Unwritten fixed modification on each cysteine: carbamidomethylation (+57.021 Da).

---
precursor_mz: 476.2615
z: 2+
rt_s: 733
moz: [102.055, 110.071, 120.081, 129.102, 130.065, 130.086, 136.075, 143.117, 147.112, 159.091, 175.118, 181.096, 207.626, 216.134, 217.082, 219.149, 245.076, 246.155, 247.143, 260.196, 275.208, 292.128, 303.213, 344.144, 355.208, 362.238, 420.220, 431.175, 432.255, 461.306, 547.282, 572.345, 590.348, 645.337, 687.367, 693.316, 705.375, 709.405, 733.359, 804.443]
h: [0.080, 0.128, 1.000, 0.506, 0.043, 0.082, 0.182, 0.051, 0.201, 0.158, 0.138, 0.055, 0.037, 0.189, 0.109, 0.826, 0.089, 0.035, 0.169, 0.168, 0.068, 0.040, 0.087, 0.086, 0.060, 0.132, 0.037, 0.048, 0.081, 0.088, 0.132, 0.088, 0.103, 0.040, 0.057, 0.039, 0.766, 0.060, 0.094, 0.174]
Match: FVDEVSKK (99%)
Mods: none | Elemental formula: C43H70N10O14 | Theoretical neutral mass: 950.5073 Da | Error: +1.2 ppm | Intensity explained: 73% | Bonds covered: 7 of 7 | Residues the ladder does not order: none
Ions assigned: 102.055: E immonium | 120.081: F immonium | 129.102: y1-18 | 130.086: y1-17 | 147.112: y1 | 216.134: int(SK) | 217.082: int(DE-28) | 219.149: a2 | 245.076: int(DE) | 247.143: b2 | 275.208: y2 | 344.144: int(VDE) | 362.238: y3 | 431.175: int(DEVS) | 461.306: y4 | 590.348: y5 | 687.367: y6-18 | 705.375: y6 | 804.443: y7
Likely interfering peptide: KYQSGEWDEKR (3+, m/z 475.90): 175.118: y1 | 303.213: y2 | 420.220: b3 | 432.255: y3 | 547.282: y4 | 693.316: b6 | 733.359: y5

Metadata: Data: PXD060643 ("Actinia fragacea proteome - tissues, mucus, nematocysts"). Source organism: Actinia fragacea. Digestion protease: trypsin. Source instrument: Q Exactive HF.